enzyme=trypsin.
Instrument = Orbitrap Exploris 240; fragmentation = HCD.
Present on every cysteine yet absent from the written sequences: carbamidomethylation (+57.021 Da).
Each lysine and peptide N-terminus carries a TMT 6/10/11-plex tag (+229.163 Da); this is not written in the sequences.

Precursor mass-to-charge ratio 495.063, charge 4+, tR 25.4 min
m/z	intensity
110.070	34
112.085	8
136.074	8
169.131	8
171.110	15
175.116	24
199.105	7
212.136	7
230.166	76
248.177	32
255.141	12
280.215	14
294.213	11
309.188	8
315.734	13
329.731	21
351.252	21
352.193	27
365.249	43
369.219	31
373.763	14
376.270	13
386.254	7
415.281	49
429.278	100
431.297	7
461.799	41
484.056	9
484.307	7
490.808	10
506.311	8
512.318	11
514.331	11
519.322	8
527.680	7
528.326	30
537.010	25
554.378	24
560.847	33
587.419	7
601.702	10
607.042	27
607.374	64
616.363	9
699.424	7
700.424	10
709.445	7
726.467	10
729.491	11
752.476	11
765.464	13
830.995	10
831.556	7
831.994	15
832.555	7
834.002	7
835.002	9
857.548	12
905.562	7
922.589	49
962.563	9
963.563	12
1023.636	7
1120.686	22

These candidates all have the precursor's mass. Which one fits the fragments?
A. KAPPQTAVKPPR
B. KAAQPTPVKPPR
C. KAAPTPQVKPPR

Choice B, KAAQPTPVKPPR.

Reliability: high
What each peak is:
m/z 429.278: b(4)++
m/z 230.166: tag ion
m/z 922.589: y(6)
m/z 365.249: b(3)++
m/z 461.799: y(6)++
m/z 560.847: y(8)++
m/z 369.219: y(3)
m/z 528.326: b(6)++
m/z 352.193: y(3)-NH3
m/z 537.010: b(9)+++
m/z 554.378: int(PVK)
m/z 175.116: y(1)
m/z 1120.686: y(8)
m/z 329.731: b(2)++
m/z 171.110: int(PT-CO)
m/z 255.141: y(2)-NH3
m/z 857.548: b(4)
m/z 294.213: b(1)++
m/z 512.318: y(7)++
m/z 729.491: b(3)
m/z 752.476: int(PTPVK)
m/z 490.808: precursor-NH3++++
m/z 726.467: y(4)
m/z 616.363: y(9)-NH3++
m/z 112.085: immonium R-NH3
m/z 519.322: b(6)-H2O++
m/z 905.562: y(6)-NH3
m/z 199.105: int(PT)
m/z 709.445: y(4)-NH3
m/z 1023.636: y(7)
m/z 587.419: b(1)